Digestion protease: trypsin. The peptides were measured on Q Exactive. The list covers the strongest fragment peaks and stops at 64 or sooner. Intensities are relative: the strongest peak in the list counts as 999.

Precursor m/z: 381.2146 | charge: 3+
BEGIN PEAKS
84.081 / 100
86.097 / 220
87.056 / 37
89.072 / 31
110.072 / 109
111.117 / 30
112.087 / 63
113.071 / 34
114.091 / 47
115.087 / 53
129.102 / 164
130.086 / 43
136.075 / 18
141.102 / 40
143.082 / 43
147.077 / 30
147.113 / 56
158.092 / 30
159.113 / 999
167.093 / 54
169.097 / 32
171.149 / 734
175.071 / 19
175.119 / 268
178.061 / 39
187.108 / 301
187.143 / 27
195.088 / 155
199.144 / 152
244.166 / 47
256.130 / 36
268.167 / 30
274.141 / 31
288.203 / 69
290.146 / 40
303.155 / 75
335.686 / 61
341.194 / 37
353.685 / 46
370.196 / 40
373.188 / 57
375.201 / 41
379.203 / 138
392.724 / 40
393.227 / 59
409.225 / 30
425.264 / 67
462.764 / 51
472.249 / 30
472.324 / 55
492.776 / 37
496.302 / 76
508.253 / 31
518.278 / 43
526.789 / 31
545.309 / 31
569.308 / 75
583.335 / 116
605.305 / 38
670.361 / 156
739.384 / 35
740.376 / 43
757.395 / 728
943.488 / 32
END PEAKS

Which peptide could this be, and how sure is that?
VVSVSSSAHLR - 99%

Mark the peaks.
159.113 -> int(VS-CO) | 171.149 -> a(2) | 757.395 -> y(7) | 187.108 -> int(VS) | 175.119 -> y(1) | 86.097 -> immonium L/I | 670.361 -> y(6) | 199.144 -> b(2) | 379.203 -> y(7)(2+) | 583.335 -> y(5) | 110.072 -> immonium H | 496.302 -> y(4) | 288.203 -> y(2) | 425.264 -> y(3) | 112.087 -> immonium R-NH3 | 335.686 -> y(6)(2+) | 740.376 -> y(7)-NH3 | 370.196 -> y(7)-H2O(2+) | 256.130 -> int(SVS-H2O) | 739.384 -> y(7)-H2O | 943.488 -> y(9) | 169.097 -> int(VS-H2O) | 274.141 -> int(SVS) | 472.249 -> y(9)(2+) | 268.167 -> b(3)-H2O | 147.077 -> int(SS-CO) | 158.092 -> y(1)-NH3 | 175.071 -> int(SS)

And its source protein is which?
Probable oxidoreductase (FRAAL3850, Q0RJ22), residues 154 to 164.

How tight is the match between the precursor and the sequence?
Since the calculated m/z is 381.2157, the error works out to -2.8 ppm.

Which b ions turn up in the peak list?
b2.

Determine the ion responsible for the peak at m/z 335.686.
m/z 335.686 represents y(6)(2+), namely the last 6 residues (SSAHLR), charge 2+.